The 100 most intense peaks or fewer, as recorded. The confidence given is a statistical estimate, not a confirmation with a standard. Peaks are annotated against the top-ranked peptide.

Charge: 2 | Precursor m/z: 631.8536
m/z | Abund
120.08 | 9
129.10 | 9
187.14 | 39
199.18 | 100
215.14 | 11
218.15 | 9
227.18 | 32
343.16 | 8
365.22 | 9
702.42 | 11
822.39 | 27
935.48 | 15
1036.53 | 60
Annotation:
218.15 → y2+
365.22 → y3+
822.39 → y7+
935.48 → y8+
1036.53 → y9+
227.18 → b2+
129.10 → y1-H2O+
199.18 → a2+
187.14 → int LT-CO
215.14 → int LT
343.16 → int LDN
120.08 → immonium F
Call: ILTLDNDLFAK (0.99)
Formula: C58H95N13O18
Calculated monoisotopic mass: 1261.6918 Da
Bonds covered: 5 of 10
Measured neutral mass: 1261.693 Da
Stretches of unproven order: D5-L8, A10-K11

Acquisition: Sample organism: Caulobacter vibrioides. Experimental condition: strain: NA1000 derivative; material: cells; extract: anti-FLAG co-immunoprecipitation after formaldehyde crosslinking. Protease for the digest: trypsin. The measurements used Q Exactive Plus as the mass spectrometer and HCD for fragmentation.